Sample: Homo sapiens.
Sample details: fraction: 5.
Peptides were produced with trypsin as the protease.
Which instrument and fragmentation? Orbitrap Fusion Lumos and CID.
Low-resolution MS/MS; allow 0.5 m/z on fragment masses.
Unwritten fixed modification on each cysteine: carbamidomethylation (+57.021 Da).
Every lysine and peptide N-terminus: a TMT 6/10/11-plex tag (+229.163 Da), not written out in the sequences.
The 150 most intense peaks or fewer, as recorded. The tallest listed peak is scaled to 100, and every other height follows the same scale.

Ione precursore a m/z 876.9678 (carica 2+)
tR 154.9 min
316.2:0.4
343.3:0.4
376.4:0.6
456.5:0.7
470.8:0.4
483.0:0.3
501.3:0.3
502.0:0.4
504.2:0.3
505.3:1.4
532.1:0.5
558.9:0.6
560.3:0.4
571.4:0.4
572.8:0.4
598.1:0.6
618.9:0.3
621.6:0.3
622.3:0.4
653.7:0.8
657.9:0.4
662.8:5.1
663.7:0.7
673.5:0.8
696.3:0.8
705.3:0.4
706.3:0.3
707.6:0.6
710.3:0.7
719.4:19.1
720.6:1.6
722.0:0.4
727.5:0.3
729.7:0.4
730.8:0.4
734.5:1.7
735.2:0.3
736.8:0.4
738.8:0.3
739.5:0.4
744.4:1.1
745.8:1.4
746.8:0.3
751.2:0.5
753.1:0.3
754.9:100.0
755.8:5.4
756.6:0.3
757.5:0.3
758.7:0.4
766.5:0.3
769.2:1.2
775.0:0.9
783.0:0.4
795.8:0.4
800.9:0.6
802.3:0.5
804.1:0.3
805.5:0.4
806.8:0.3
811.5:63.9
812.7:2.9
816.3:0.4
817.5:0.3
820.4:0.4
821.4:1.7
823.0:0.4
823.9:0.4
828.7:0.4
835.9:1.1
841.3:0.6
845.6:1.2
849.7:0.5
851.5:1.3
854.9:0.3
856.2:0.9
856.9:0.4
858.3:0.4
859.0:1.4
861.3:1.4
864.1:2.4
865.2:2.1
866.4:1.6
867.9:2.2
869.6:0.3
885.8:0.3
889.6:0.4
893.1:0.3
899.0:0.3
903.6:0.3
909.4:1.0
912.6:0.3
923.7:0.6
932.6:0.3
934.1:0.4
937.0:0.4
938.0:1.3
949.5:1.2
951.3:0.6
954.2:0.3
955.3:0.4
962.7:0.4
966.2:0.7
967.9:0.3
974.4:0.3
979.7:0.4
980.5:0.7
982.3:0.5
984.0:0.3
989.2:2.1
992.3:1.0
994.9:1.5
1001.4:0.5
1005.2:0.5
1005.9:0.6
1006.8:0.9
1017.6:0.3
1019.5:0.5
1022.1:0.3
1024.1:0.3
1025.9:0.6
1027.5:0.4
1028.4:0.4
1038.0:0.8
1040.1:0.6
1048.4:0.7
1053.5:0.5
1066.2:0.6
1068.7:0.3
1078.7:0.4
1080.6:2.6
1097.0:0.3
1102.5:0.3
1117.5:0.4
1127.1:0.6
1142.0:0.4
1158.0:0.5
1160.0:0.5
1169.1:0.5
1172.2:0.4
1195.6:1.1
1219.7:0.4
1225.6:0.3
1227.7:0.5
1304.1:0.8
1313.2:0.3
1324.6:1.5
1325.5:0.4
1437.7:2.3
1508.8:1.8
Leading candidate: IIDYSQMDELALL
Certainty: 0.90
Not ruled out: nothing close
Error: -0.4 ppm | Bond coverage: 2 of 12 | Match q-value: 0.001 | Protein's organism: Homo sapiens | Termini: one end was not made by the enzyme | Residues the ladder does not order: I1-M7, D8-L10, A11-L13
What each peak is:
1080.6,b7
1437.7,b10
719.4,b10 2+
867.9,p-H2O 2+